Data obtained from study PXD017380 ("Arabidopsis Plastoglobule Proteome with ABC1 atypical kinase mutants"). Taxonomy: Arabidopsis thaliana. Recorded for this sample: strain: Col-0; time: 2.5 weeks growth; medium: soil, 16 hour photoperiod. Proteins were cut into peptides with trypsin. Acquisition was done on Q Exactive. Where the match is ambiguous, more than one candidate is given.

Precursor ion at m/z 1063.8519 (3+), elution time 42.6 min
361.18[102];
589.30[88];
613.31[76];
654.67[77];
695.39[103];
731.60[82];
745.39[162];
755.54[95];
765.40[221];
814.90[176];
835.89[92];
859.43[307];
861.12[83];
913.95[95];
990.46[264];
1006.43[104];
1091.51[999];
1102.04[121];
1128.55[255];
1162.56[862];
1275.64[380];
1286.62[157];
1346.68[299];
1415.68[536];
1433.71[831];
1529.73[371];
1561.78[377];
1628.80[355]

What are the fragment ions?
589.30 = y5 | 745.39 = y7 +GV | 859.43 = y8 +N | 990.46 = y9 +M | 1091.51 = y10 +T | 1162.56 = y11 +A | 1275.64 = y12 +L | 1346.68 = y13 +A | 1433.71 = y14 +S | 1561.78 = y15 +Q | 765.40 = b7 | 1128.55 = b10 +SFE | 1286.62 = b12 +SA | 1415.68 = b13 +E | 1529.73 = b14 +N | 1628.80 = b15 +V | 814.90 = b15²⁺

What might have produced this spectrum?
SRGFGFISFESAENVQSALATMNGVEVEGR
Confidence in the match: 0.99

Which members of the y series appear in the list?
y5, y7, y8, y9, y10, y11, y12, y13, y14 and y15.

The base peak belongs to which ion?
The signal at m/z 1091.51 is annotated y10: the last 10 residues (TMNGVEVEGR), charge 1+.

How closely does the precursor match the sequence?
Since the calculated m/z is 1063.8472, the error works out to +4.4 ppm.